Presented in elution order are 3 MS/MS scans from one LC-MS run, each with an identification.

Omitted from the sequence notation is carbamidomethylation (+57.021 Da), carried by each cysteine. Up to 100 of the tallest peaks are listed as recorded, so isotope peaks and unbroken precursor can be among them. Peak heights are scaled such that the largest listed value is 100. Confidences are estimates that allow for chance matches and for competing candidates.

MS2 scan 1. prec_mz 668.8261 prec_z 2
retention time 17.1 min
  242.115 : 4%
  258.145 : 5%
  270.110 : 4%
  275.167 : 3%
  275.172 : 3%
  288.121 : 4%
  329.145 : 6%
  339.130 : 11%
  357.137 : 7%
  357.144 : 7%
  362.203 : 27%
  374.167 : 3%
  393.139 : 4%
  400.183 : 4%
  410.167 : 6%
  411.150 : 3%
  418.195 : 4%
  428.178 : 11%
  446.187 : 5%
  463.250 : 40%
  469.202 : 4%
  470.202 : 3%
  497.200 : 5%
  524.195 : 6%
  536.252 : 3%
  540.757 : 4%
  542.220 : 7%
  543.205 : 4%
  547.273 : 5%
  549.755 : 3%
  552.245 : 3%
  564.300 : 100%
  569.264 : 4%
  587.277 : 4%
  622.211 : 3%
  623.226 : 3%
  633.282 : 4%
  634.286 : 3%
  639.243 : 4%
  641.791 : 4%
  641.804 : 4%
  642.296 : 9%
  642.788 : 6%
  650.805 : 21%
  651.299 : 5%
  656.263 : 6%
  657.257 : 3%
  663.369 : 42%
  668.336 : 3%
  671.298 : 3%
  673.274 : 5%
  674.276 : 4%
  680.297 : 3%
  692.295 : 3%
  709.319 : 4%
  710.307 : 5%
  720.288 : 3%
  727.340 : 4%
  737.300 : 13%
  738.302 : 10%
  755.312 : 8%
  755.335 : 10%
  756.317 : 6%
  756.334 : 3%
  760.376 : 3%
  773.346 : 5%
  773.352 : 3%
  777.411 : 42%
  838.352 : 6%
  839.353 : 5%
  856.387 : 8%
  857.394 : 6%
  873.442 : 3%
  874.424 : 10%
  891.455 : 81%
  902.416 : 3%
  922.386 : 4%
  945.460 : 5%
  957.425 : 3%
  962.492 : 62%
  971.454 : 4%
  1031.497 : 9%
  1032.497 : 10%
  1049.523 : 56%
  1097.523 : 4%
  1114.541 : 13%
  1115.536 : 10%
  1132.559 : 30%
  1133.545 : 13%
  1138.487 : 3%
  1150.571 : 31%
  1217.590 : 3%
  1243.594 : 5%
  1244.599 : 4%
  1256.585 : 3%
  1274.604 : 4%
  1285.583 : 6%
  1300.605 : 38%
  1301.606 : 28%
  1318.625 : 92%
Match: GETSANNVTTSQK (confidence 99%)
Modified residues: none
Labelled peaks: 275.172 [y2], 362.203 [y3], 463.250 [y4], 564.300 [y5], 663.369 [y6], 777.411 [y7], 891.455 [y8], 962.492 [y9], 1049.523 [y10], 1150.571 [y11], 288.121 [b3], 446.187 [b5], 773.346 [b8], 258.145 [y2-NH3], 547.273 [y5-NH3], 873.442 [y8-H2O], 874.424 [y8-NH3], 945.460 [y9-NH3], 1032.497 [y10-NH3], 1132.559 [y11-H2O], 1133.545 [y11-NH3], 270.110 [b3-H2O], 357.144 [b4-H2O], 428.178 [b5-H2O], 542.220 [b6-H2O], 543.205 [b6-NH3], 656.263 [b7-H2O], 755.335 [b8-H2O], 856.387 [b9-H2O], 957.425 [b10-H2O], 418.195 [a5], 374.167 [TSAN internal], 756.334 [b8-H2O+i], 857.394 [b9-H2O+i]

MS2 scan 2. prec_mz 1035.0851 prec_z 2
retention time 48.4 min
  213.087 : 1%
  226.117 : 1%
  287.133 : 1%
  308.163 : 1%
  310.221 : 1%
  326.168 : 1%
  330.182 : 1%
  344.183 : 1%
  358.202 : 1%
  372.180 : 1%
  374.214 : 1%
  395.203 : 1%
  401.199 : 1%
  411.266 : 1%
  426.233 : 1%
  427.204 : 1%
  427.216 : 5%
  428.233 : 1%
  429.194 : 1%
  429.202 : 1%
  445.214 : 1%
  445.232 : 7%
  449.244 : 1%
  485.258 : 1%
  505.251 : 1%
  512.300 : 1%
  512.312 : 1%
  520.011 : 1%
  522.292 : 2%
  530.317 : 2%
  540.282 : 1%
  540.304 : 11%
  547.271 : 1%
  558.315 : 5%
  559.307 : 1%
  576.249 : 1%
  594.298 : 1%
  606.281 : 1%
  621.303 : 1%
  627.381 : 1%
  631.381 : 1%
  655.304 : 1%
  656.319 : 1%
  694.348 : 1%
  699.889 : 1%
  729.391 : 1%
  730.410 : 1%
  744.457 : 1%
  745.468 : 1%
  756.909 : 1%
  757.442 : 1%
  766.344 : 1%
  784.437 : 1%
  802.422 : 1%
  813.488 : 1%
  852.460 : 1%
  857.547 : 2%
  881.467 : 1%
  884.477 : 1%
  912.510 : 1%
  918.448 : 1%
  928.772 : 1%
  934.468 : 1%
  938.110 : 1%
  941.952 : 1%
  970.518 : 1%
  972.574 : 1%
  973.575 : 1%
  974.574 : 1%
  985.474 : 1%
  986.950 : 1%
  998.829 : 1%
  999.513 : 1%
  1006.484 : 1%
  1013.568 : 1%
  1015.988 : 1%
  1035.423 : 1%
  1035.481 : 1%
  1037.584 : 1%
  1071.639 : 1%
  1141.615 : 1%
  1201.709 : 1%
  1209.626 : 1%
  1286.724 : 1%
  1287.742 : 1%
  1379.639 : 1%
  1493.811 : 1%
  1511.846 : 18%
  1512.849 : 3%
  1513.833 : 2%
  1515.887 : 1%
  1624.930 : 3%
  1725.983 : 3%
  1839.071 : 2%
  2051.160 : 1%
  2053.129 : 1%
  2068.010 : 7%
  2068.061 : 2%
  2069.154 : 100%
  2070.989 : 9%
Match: TEITIPQSQVDLLNELKK (confidence 90%)
Modified residues: none
Labelled peaks: 631.381 [y5], 744.457 [y6], 857.547 [y7], 972.574 [y8], 1071.639 [y9], 1286.724 [y11], 1511.846 [y13], 1624.930 [y14], 1725.983 [y15], 1839.071 [y16], 344.183 [b3], 445.232 [b4], 558.315 [b5], 213.087 [b2-H2O], 326.168 [b3-H2O], 427.216 [b4-H2O], 540.304 [b5-H2O], 530.317 [a5], 2069.154 [precursor], 426.233 [IPQS internal], 540.282 [PQSQV internal], 655.304 [PQSQVD internal], 973.575 [y8+i], 1512.849 [y13+i]

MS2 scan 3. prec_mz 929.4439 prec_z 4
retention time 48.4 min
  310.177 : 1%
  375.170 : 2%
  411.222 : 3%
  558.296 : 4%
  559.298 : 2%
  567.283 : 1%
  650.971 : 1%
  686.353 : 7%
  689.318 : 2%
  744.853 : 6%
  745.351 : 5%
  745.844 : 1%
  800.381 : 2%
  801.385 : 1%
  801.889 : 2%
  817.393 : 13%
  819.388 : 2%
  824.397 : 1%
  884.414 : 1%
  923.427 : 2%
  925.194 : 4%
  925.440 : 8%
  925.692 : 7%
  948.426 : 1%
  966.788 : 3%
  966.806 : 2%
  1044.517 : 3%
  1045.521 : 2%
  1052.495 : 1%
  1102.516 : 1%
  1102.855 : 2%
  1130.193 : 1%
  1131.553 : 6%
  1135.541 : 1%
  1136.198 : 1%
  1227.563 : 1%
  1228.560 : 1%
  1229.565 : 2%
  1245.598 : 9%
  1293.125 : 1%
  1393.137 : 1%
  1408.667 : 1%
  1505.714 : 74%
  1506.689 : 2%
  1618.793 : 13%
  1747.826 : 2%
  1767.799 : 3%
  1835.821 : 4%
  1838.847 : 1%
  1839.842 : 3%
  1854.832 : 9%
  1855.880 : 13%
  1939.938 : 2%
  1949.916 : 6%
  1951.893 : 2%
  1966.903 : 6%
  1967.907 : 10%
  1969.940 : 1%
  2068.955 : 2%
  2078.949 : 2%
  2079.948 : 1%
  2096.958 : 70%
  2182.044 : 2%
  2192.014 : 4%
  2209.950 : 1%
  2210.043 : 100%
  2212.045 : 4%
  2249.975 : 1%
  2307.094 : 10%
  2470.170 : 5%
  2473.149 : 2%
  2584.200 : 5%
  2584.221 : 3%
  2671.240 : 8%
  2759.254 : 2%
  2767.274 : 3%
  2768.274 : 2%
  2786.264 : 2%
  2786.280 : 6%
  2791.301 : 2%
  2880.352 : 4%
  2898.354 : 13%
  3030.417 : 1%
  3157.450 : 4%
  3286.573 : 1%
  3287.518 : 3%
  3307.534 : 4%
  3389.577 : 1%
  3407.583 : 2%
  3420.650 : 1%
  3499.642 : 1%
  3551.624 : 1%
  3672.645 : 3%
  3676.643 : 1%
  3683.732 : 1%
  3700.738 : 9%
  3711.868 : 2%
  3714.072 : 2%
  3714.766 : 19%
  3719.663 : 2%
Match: TIDNPNHSTYHLTSGESIELPYNSNLMQFTYK (confidence 90%)
Modified residues: none
Labelled peaks: 310.177 [y2], 411.222 [y3], 558.296 [y4], 686.353 [y5], 817.393 [y6], 1044.517 [y8], 1131.553 [y9], 1245.598 [y10], 1408.667 [y11], 1505.714 [y12], 1618.793 [y13], 1747.826 [y14], 1767.799 [b16], 884.414 [b16^2], 1854.832 [b17], 1967.907 [b18], 2096.958 [b19], 2210.043 [b20], 2307.094 [b21], 2470.170 [b22], 2584.200 [b23], 2671.240 [b24], 1393.137 [b25^2], 2898.354 [b26], 966.788 [b26^3], 3157.450 [b28], 744.853 [y12-NH3^2], 1102.516 [y19-NH3^2], 1949.916 [b18-H2O], 2078.949 [b19-H2O], 2192.014 [b20-H2O], 2767.274 [b25-H2O], 2880.352 [b26-H2O], 1506.689 [b27-NH3^2], 3287.518 [b29-NH3], 3551.624 [b31-NH3], 2068.955 [a19], 2182.044 [a20], 925.194 [precursor-NH3^4], 3714.766 [precursor], 375.170 [PYN internal], 559.298 [y4+i], 745.351 [y12-NH3^2+i], 925.440 [precursor-NH3^4+i], 925.692 [precursor-NH3^4+2i], 1045.521 [y8+i], 2079.948 [b19-H2O+i], 2768.274 [b25-H2O+i]

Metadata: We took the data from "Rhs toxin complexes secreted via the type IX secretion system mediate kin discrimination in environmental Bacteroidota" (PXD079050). Origin (species): Chryseobacterium nematophagum. The sample: material: culture supernatant (secreted proteins); genotype: wild type; time: overnight culture; extract: TCA precipitation. Cleaved with trypsin. The mass spectrometer was timsTOF HT.